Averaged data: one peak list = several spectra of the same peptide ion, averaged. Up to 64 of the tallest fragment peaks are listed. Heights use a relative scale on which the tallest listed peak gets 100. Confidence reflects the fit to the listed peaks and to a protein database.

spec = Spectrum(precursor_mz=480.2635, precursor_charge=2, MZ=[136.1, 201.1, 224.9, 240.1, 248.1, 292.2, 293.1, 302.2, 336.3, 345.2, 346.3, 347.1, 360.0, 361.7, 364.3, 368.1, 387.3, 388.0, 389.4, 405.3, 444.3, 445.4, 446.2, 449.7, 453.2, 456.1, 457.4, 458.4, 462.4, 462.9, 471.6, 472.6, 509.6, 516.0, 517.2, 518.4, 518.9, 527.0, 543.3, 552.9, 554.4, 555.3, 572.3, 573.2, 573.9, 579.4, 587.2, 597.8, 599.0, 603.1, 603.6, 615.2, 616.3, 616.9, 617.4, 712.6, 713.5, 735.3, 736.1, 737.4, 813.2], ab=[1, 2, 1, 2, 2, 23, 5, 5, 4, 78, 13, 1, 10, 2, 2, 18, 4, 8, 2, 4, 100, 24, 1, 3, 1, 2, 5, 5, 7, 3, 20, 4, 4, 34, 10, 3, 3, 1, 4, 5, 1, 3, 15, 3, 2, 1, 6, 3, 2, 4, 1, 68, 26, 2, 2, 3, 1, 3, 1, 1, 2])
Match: Q[Gln->pyro-Glu]IYQVPTK (99%)
Elemental formula: C45H70N10O13; Monoisotopic mass: 958.5124 Da; Matched intensity: 68%; Protein match: L-arabinose-binding periplasmic protein (araF, P02924); Residues: 191-198
Marked peaks: y4 (444.3); y3 (345.2); b5 (615.2); b4 (516.0); b5 13C (616.3); y4 13C (445.4); y6^2 (368.1); y5 (572.3); a3 (360.0); b3 (388.0); y5-17 (555.3); y6 (735.3); y5 13C (573.2); b7 (813.2); y2 (248.1)

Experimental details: Taxonomy: Escherichia coli. The technique used to fragment the peptides was CID. Low-resolution MS/MS; allow 0.5 m/z on fragment masses.